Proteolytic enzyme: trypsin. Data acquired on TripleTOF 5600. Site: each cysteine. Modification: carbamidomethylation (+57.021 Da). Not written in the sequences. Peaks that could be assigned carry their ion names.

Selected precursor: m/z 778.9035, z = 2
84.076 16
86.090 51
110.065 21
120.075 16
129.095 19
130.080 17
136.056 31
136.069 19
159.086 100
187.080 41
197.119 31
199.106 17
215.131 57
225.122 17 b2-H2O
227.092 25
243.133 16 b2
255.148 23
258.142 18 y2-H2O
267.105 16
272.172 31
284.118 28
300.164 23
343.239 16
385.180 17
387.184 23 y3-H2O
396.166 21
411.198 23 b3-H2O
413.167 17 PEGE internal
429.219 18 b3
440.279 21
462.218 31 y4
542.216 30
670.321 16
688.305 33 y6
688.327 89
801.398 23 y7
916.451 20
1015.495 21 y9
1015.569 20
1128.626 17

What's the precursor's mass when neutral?
The expression (m/z − 1.00728) × 2 evaluates to 1555.792 Da.

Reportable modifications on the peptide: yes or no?
Modifications to report: none.

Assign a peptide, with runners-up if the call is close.
- ELWLVDIPEGEEK 0.99

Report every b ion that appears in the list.
b2 and b3.